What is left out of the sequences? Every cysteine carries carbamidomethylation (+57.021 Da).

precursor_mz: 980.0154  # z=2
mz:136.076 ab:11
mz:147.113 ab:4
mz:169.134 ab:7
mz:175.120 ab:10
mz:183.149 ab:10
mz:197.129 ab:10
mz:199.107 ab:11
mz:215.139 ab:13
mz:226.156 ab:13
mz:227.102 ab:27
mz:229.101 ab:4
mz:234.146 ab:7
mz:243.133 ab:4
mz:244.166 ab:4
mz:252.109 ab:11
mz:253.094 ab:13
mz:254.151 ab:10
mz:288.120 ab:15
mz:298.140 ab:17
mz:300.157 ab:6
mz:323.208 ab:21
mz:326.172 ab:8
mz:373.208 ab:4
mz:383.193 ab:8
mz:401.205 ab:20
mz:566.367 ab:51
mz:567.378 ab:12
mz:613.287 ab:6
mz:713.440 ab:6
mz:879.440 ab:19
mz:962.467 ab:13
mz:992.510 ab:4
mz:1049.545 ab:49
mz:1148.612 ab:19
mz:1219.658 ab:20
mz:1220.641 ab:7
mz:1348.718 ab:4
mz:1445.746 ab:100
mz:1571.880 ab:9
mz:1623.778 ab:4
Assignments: 175.120 y1; 879.440 y8; 1049.545 y10; 1148.612 y11; 1219.658 y12; 1445.746 y14; 215.139 b2; 401.205 b4; 197.129 b2-H2O; 254.151 b3-H2O; 383.193 b4-H2O; 244.166 a3; 373.208 a4; 199.107 int. PE-CO; 227.102 int. PE; 243.133 int. EL; 288.120 int. TGE; 298.140 int. PEA; 300.157 int. GEL
Likeliest peptide: LTGELPEAVGICSGLSSIR
Probability correct: 99%
Other candidates: none in contention
Modified residues: only the fixed ones
Theoretical neutral mass: 1958.0143 Da
Backbone bonds with an ion: 8 of 18
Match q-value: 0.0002
Precursor neutral mass: 1958.016 Da

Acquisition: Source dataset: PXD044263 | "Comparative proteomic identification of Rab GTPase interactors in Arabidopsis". The sample was taken from Arabidopsis thaliana. Enzyme used for proteolysis: trypsin. Recorded on Q Exactive.